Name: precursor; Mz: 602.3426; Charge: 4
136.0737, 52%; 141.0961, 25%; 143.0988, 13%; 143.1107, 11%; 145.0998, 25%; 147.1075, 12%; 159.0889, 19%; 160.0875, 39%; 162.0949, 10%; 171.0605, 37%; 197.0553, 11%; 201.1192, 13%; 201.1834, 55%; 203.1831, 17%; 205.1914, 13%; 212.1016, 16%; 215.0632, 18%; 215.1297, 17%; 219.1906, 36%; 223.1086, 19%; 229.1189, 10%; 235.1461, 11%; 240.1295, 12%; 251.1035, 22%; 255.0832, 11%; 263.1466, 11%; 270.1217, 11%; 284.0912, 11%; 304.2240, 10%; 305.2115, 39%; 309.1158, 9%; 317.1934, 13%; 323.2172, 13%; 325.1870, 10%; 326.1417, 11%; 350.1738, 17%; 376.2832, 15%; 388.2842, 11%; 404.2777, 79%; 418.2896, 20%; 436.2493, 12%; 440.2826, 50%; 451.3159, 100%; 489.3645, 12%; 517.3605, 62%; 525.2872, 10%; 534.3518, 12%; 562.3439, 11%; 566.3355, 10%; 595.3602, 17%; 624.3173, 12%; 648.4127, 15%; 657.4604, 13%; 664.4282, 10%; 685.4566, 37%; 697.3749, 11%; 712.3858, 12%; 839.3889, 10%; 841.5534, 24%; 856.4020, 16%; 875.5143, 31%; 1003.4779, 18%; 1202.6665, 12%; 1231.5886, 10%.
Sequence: (itraq8)-VLPAVGISYVVYENM(ox)K(itraq8) (0.90)
Modified residues: an iTRAQ 8-plex tag on the N-terminus, oxidation on M15 and an iTRAQ 8-plex tag on K16
Molecular formula: C97[13C]14H180N24[15N]2O30S
Precursor mass error: -3.2 ppm
Matched intensity: 35%
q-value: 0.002
Taxon: Mus musculus
Neutral mass: 2405.341 Da
Order taken from the database: P3-A4, V5-G6, I7-E13, N14-M15
Fragment annotation:
136.0737, 52% = Y immonium; 141.0961, 25% = ?; 143.0988, 13% = ?; 143.1107, 11% = ?; 145.0998, 25% = ?; 147.1075, 12% = ?; 159.0889, 19% = ?; 160.0875, 39% = ?; 162.0949, 10% = ?; 171.0605, 37% = ?; 197.0553, 11% = ?; 201.1192, 13% = ?; 201.1834, 55% = ?; 203.1831, 17% = ?; 205.1914, 13% = ?; 212.1016, 16% = ?; 215.0632, 18% = ?; 215.1297, 17% = ?; 219.1906, 36% = ?; 223.1086, 19% = ?; 229.1189, 10% = ?; 235.1461, 11% = ?; 240.1295, 12% = ?; 251.1035, 22% = ?; 255.0832, 11% = ?; 263.1466, 11% = ?; 270.1217, 11% = ?; 284.0912, 11% = ?; 304.2240, 10% = ?; 305.2115, 39% = cleaved tag; 309.1158, 9% = ?; 317.1934, 13% = ?; 323.2172, 13% = ?; 325.1870, 10% = internal PAVG; 326.1417, 11% = ?; 350.1738, 17% = ?; 376.2832, 15% = a1; 388.2842, 11% = ?; 404.2777, 79% = b1; 418.2896, 20% = ?; 436.2493, 12% = ?; 440.2826, 50% = ?; 451.3159, 100% = y1; 489.3645, 12% = a2; 517.3605, 62% = b2; 525.2872, 10% = ?; 534.3518, 12% = y2-CH4SO; 562.3439, 11% = ?; 566.3355, 10% = ?; 595.3602, 17% = ?; 624.3173, 12% = ?; 648.4127, 15% = ?; 657.4604, 13% = a4; 664.4282, 10% = ?; 685.4566, 37% = b4; 697.3749, 11% = ?; 712.3858, 12% = y3; 839.3889, 10% = ?; 841.5534, 24% = b6; 856.4020, 16% = ?; 875.5143, 31% = ?; 1003.4779, 18% = ?; 1202.6665, 12% = ?; 1231.5886, 10% = ?.

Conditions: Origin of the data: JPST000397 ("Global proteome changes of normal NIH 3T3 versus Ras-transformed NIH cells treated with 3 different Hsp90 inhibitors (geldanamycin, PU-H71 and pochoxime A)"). Source organism: Mus musculus. The sample: material: cultured fibroblast cells; time: 24 h treatment; medium: DMEM with 10% fetal bovine serum; mixed in run: normal NIH-3T3 and Ras-transformed NIH-3T3 cells treated with vehicle (DMSO), geldanamycin, PU-H71 or pochoxime A. The proteins underwent trypsin digestion. Acquired on TripleTOF 5600.